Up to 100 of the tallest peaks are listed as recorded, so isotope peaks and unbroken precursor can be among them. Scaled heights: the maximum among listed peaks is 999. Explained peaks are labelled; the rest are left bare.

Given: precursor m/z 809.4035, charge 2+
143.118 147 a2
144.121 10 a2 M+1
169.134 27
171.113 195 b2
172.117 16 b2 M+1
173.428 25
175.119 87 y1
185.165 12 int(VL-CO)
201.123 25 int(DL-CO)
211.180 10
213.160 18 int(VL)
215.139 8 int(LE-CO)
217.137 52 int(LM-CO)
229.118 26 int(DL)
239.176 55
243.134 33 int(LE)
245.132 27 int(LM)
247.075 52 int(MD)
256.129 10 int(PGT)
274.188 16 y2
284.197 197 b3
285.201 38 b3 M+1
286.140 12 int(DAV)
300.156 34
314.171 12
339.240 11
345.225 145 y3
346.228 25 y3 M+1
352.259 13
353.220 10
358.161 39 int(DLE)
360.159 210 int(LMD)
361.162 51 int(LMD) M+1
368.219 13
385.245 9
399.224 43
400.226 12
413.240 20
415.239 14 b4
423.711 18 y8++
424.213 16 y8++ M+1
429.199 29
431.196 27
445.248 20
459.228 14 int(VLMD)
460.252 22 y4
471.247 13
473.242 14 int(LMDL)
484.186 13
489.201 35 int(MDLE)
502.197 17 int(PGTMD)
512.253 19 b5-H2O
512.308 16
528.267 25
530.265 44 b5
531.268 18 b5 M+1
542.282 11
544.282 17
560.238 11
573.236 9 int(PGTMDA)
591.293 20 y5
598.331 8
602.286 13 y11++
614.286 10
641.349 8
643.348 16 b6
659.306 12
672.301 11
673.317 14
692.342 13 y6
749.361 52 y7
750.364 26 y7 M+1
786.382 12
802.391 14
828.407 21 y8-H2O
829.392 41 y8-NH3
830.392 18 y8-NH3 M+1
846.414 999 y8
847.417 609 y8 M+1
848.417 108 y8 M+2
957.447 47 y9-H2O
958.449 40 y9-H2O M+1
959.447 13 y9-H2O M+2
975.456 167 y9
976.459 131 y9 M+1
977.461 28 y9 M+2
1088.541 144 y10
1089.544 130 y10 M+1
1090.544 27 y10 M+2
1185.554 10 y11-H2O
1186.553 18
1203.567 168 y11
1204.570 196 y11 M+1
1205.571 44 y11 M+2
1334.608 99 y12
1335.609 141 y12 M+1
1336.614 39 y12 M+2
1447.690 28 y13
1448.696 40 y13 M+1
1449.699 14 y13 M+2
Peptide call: AVLMDLEPGTMDAVR (confidence 99%)
Calculated monoisotopic mass: 1616.7902 Da; Precursor error: +1.4 ppm; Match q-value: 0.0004; Observed mass: 1616.792 Da; Order not shown by the fragments: A1-V2

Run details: The peptides result from digestion with trypsin. Measured on Orbitrap Fusion (HCD).